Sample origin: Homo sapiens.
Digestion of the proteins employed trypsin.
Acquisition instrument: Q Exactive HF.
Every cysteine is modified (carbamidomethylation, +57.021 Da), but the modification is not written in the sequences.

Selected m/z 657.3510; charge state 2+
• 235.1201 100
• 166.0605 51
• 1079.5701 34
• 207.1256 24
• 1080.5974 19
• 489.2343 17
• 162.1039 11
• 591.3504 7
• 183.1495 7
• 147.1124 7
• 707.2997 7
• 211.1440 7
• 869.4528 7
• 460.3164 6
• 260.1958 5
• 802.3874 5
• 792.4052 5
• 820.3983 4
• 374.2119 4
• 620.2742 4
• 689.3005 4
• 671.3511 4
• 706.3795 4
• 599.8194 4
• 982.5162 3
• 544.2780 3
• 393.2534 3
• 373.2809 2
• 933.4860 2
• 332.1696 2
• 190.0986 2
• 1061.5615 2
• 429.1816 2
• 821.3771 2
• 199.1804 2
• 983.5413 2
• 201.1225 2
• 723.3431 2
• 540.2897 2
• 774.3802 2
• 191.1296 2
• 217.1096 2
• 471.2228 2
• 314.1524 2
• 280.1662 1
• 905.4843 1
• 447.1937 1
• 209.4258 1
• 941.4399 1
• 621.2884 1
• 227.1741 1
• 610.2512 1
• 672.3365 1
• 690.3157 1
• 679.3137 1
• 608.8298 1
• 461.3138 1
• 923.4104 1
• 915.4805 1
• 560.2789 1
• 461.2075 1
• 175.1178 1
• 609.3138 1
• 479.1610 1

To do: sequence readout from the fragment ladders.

Given a precursor m/z of 657.3510 and a charge of 2+, the neutral mass equals 1312.687 Da.

With water plus a proton (19.018) as the starting point, the y ladder from the C-terminus reads:
y1 147.1124: +128.0946 = K
y2 260.1958: +113.0834 = L/I
y3 373.2809: +113.0851 = L/I
y4 460.3164: +87.0355 = S
y5 591.3504: +131.0340 = M
y6 706.3795: +115.0291 = D
y7 869.4528: +163.0733 = Y
y9 1079.5701: +210.1173 = tentatively L/I + P, order unknown
Remainder from the last y ion to MH+: 234.12 = tentatively H + P, order unknown

b-ion series, N-terminus onward, starting at 1.007 (a proton):
b2 235.1201: +234.1128 = tentatively A + Y, or F + S, or H + P, order unknown
b3 332.1696: +97.0495 = P
b? 723.3431: +391.1735 = a gap, not read here

Between the cleavages of b 332.1696 and y 869.4528, by the precursor mass: 113.08 = L/I

These steps get as far as (234.1128 Da)PLYDMSLLK, leaving the gaps open. L stands for leucine or isoleucine, which have the same mass.

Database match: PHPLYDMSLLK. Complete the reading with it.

PH accounts for the 234.1128 gap (calc. 234.112).
Peptide mass: 1312.685 Da (calculated).

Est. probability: 0.99
Interpreted peaks: y1 147.1124, y2 260.1958, y3 373.2809, y4 460.3164, y5 591.3504, y6 706.3795, y7 869.4528, y8 982.5162, y9 1079.5701, y9++ 540.2897, y10++ 608.8298, b2 235.1201, b3 332.1696, b6 723.3431, y9-H2O 1061.5615, y10-H2O++ 599.8194, b2-H2O 217.1096, b8-H2O 923.4104, a2 207.1256, int. PL-CO 183.1495, int. LL-CO 199.1804, int. SL 201.1225, int. PL 211.1440, int. LL 227.1741, int. PLYD 489.2343, int. PLYDM 620.2742, int. PLYDMS 707.2997